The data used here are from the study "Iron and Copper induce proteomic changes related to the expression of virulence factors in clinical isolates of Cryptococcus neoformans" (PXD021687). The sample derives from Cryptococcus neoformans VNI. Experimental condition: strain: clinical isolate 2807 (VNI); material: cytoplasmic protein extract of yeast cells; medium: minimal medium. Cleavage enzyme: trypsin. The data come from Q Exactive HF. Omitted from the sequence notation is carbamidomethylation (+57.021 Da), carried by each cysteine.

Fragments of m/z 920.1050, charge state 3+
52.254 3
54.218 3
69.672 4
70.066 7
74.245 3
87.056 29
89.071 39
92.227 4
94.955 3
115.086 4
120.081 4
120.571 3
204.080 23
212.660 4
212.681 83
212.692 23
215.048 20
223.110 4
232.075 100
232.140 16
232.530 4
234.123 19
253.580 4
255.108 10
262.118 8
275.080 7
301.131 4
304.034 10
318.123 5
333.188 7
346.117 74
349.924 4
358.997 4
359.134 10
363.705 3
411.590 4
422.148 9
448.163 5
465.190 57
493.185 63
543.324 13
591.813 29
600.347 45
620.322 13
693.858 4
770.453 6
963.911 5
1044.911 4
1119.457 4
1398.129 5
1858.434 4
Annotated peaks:
imm. P	70.066
imm. N	87.056
imm. F	120.081
a2	204.080
b2	232.075
y2	232.140
int(NF-CO)	234.123
int(NF)	262.118
int(CN)	275.080
a3	318.123
y3	333.188
b3	346.117
int(CNF)	422.148
a4	465.190
b4	493.185
y5	543.324
y13(2+)	591.813
y6	600.347
y14(2+)	620.322
y15(2+)	693.858
y8	770.453
Shortlist: {"ACNFPSTATHAVDFGPGGNSGIGPLTGR": "very likely, 90%"}
Mods: only the fixed ones; Theoretical neutral mass: 2757.2929 Da; Precursor error: +0.1 ppm; Share of listed intensity explained: 65%; Cleavages seen: 11 of 27; From protein: Fatty acid synthase subunit beta, fungi type (CNAG_02099, J9VVH4); Position in protein: 506-533; Order taken from the database: A1-C2, P5-D13, P16-S20, G21-I22, P24-L25, G27-R28